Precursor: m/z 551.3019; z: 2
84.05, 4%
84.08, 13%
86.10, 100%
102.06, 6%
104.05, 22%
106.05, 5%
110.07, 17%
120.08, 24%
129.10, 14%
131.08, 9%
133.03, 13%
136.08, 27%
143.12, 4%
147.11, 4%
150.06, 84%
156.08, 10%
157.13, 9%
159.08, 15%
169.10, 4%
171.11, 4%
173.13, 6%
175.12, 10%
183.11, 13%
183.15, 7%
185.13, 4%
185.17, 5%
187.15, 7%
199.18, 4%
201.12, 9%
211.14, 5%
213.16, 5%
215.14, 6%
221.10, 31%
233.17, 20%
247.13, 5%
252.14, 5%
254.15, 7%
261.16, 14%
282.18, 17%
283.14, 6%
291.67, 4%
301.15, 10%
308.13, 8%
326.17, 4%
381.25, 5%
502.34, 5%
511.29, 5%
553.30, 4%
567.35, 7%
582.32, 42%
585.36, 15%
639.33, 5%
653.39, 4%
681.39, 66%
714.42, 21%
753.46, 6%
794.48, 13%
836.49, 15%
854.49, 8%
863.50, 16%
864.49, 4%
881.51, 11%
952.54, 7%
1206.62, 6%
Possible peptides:
- KGDPLAVLSAM: near certain
Mods: none
Elemental formula: C48H84N12O15S
Precursor mass error: -0.7 ppm
Protein match: Pyruvate carboxylase (SMACR_05967, A0A8S8ZUM7)
Residues: 1103-1113
Measured neutral mass: 1100.589 Da
Explained peaks:
- 84.08: imm(K-NH3)
- 86.10: imm(L/I)
- 104.05: imm(M)
- 131.08: int. SA-CO
- 143.12: int. AV-CO
- 150.06: y1
- 157.13: int. LA-CO
- 159.08: int. SA
- 169.10: b2-NH3
- 171.11: int. AV
- 173.13: int. LS-CO
- 183.11: int. LS-H2O
- 183.15: int. PL-CO
- 185.13: int. LA
- 185.17: int. VL-CO
- 201.12: int. LS
- 211.14: int. PL
- 213.16: int. VL
- 221.10: y2
- 282.18: int. PLA
- 283.14: b3-H2O
- 291.67: b6²⁺
- 301.15: b3
- 308.13: y3
- 326.17: int. DPL
- 381.25: int. PLAV
- 511.29: b5
- 582.32: b6
- 681.39: b7
- 794.48: b8
- 863.50: b9-H2O
- 864.49: b9-NH3
- 881.51: b9
- 952.54: b10

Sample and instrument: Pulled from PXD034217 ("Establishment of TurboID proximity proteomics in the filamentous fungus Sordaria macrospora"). The sample comes from Sordaria macrospora. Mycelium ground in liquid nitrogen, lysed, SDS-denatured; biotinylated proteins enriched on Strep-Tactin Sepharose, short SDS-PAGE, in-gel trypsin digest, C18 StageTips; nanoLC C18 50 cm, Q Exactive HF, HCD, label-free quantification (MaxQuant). Protease: trypsin. Mass spectrometer used: Q Exactive HF. These are deconvoluted peaks, so an ion of higher charge, the precursor included, can appear at its 1+ m/z.